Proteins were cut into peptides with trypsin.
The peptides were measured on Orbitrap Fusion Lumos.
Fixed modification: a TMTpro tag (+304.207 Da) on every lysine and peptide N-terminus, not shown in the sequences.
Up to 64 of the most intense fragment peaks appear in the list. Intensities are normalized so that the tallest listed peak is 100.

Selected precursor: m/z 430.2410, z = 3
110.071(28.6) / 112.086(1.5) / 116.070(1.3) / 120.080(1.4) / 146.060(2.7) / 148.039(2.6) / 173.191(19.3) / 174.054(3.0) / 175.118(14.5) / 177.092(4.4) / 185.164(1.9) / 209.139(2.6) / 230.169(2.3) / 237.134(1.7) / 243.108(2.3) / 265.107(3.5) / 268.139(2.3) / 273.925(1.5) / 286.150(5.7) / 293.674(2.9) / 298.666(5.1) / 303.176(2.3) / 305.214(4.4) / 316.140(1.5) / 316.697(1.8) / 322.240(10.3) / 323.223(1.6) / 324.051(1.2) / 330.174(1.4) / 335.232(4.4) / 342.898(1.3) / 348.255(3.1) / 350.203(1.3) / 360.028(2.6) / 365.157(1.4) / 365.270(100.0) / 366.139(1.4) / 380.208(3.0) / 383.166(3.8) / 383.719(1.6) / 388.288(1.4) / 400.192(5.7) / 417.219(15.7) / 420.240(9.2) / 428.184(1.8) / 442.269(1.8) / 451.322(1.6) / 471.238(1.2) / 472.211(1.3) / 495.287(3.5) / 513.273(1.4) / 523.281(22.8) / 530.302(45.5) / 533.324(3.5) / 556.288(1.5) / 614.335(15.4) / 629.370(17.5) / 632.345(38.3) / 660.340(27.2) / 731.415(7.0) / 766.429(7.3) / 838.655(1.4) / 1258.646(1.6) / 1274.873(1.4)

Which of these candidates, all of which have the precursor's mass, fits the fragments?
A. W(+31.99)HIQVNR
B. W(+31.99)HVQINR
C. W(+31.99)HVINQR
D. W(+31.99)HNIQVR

Candidate C. Totals of matched b and y ions: 6 for A, 8 for B, 10 for C and 6 for D.

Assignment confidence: good, 90%
Assignments: 175.12: y1+, 303.18: y2+, 417.22: y3+, 530.30: y4+, 629.37: y5+, 766.43: y6+, 383.72: y6++, 523.28: b1+, 660.34: b2+, 380.21: b3++, 286.15: y2-NH3+, 400.19: y3-NH3+, 513.27: y4-NH3+, 495.29: a1+, 632.35: a2+, 731.42: a3+, 209.14: HV-CO internal, 237.13: HV internal, 243.11: NQ internal, 110.07: imm H, 112.09: imm R-NH3, 305.21: tag ion